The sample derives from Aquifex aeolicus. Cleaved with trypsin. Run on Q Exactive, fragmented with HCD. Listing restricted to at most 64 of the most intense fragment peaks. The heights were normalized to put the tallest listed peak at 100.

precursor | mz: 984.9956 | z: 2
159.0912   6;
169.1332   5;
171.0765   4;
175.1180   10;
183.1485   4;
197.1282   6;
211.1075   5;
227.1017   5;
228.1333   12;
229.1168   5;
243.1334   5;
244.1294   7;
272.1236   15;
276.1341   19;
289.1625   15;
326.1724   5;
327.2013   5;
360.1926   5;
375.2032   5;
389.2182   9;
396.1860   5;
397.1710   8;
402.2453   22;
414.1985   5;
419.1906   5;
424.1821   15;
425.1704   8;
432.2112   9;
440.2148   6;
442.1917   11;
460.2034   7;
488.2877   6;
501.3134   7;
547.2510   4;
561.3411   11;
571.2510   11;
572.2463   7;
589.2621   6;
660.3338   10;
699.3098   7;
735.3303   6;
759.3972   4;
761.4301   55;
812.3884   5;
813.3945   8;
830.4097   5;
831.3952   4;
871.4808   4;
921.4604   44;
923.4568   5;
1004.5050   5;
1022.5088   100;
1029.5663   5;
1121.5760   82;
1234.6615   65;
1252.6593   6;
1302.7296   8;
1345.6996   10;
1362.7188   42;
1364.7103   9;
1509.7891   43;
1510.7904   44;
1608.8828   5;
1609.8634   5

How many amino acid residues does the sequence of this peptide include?
17 residues.

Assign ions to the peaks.
y1 (175.1180), y2 (289.1625), y3 (402.2453), y4 (501.3134), y6 (761.4301), y7 (921.4604), y8 (1022.5088), y9 (1121.5760), y10 (1234.6615), y11 (1362.7188), y12 (1509.7891), b5 (460.2034), b7 (735.3303), y8-H2O (1004.5050), y11-NH3 (1345.6996), b2-H2O (171.0765), b5-H2O (442.1917), b6-H2O (589.2621), b8-H2O (830.4097), b8-NH3 (831.3952), a5 (432.2112), internal IN (228.1333), internal N[Deamidated]GV (272.1236), internal FQ (276.1341), internal VIN (327.2013), internal PYV (360.1926), internal VFQ (375.2032), internal FQL (389.2182), internal N[Deamidated]GVF (419.1906), internal VFQL (488.2877), y12 M+1 (1510.7904)

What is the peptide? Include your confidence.
STN[Deamidated]GVFQLVTC[Carbamidomethyl]PYVINR
Certainty: probable